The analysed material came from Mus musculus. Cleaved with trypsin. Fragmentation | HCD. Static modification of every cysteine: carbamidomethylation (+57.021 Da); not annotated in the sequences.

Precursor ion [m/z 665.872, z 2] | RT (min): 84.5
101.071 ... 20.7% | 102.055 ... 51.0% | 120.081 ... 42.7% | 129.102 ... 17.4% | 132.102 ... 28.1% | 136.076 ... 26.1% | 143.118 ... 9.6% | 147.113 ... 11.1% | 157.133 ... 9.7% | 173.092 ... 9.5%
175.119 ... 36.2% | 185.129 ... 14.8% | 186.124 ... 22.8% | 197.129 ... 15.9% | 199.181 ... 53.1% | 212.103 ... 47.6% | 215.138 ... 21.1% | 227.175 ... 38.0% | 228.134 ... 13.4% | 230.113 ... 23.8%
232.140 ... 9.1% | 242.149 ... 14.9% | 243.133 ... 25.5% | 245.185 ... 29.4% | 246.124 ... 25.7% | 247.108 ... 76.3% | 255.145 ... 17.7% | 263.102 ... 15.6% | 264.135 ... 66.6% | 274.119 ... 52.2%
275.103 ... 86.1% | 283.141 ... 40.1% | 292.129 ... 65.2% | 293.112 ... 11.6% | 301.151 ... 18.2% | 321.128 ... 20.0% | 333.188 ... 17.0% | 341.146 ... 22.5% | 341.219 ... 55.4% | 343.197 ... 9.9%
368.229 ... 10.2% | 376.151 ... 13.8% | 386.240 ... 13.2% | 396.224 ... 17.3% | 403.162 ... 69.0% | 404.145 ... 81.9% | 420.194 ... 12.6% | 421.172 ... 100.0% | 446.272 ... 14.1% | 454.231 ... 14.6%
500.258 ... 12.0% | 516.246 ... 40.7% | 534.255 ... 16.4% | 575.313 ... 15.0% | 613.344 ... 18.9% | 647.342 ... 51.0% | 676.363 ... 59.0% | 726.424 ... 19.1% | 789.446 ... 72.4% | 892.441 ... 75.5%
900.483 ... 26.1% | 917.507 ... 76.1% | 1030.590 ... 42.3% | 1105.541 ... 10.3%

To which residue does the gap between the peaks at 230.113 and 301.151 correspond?
Here the gap is 71.038, a match for alanine (A) with its residue mass of 71.037.

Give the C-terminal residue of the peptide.
Arginine, R.

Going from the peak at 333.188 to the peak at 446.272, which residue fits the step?
The spacing comes out at 113.084. That corresponds to leucine or isoleucine (L/I), residue mass 113.084.

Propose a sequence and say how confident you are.
AGTALQLTELTGR [confident, 99%]

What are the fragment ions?
101.071: a2+
102.055: immonium E
175.119: y1+
212.103: b3-H2O+
230.113: b3+
232.140: y2+
283.141: b4-H2O+
301.151: b4+
333.188: y3+
343.197: internal QLT
396.224: b5-H2O+
446.272: y4+
575.313: y5+
676.363: y6+
789.446: y7+
900.483: y8-NH3+
917.507: y8+
1030.590: y9+